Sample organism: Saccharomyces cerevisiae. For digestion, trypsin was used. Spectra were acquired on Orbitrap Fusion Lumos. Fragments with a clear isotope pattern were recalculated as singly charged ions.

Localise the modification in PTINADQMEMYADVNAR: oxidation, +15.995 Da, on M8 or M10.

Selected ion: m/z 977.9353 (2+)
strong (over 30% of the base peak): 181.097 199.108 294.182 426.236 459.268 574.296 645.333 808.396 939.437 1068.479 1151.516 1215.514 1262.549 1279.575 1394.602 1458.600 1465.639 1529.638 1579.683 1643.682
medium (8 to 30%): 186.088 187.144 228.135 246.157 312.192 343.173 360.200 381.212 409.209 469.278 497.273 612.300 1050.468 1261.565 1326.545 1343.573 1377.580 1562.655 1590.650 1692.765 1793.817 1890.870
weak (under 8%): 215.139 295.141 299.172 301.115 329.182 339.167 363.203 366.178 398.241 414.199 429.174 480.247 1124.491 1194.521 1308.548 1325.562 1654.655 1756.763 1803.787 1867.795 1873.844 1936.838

The ions y8 at 939.437 and y9 at 1068.479 fit M8 and not M10. The site of modification is M8; the peptide is PTINADQM[+15.9949]EMYADVNAR.

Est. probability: 99%
Interpreted peaks: b2-H2O at 181.097; int(NA) at 186.088; int(TI-CO) at 187.144; b2 at 199.108; int(TI) at 215.139; int(IN) at 228.135; y2 at 246.157; b3-H2O at 294.182; int(INA) at 299.172; int(NAD) at 301.115; b3 at 312.192; int(TIN) at 329.182; y3-NH3 at 343.173; y3 at 360.200; a4 at 398.241; b4-NH3 at 409.209; int(INAD) at 414.199; b4 at 426.236; int(NADQ) at 429.174; y4 at 459.268; a5 at 469.278; b5-NH3 at 480.247; b5 at 497.273; y5 at 574.296; b6 at 612.300; y6 at 645.333; y7 at 808.396; y8 at 939.437; y9-H2O at 1050.468; y9 at 1068.479; y10-CH4SO at 1151.516; y10 at 1215.514; y11-CH4SO at 1279.575; y11-H2O at 1325.562; y11-NH3 at 1326.545; y11 at 1343.573; y12-CH4SO at 1394.602; y12 at 1458.600; y13-CH4SO at 1465.639; y13 at 1529.638; y14-CH4SO at 1579.683; y14 at 1643.682; y15-CH4SO at 1692.765; y15 at 1756.763; y16-CH4SO at 1793.817